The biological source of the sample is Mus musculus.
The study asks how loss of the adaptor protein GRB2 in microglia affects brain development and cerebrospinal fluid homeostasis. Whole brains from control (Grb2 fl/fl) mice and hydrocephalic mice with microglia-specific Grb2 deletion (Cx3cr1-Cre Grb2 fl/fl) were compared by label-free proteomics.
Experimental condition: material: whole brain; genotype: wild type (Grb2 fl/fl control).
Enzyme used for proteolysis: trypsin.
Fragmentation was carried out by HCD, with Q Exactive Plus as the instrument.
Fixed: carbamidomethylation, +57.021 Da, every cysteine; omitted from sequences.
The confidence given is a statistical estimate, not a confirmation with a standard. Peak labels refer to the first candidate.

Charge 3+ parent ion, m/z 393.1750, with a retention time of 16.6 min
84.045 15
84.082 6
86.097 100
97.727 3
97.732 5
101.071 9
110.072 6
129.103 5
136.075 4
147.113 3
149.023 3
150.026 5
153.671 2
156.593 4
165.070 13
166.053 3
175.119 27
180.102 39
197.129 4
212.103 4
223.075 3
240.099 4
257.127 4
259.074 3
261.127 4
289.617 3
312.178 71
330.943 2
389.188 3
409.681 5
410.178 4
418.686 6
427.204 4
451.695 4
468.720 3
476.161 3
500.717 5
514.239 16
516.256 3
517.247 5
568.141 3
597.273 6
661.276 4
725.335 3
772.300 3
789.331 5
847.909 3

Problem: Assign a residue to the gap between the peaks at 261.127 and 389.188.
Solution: Observed 128.061, residue mass 128.059, matched to glutamine (Q).

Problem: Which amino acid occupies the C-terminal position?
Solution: Residue: arginine (R).

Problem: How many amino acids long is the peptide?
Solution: Length: 9 residues.

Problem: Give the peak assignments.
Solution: 84.045 [imm(Q-NH3)]; 86.097 [imm(L/I)]; 101.071 [imm(Q)]; 110.072 [imm(H)]; 156.593 [y2^2]; 175.119 [y1]; 197.129 [b2-CH4SO]; 257.127 [QQ internal]; 261.127 [b2]; 312.178 [y2]; 389.188 [b3]; 410.178 [y3-NH3]; 427.204 [y3]; 514.239 [y4]; 517.247 [b4]; 597.273 [y5-CH4SO]; 661.276 [y5]; 725.335 [y6-CH4SO]; 772.300 [y6-NH3]; 789.331 [y6]

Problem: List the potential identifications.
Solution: {"IM[+15.9949]QQM[+15.9949]SDHR": "99%"}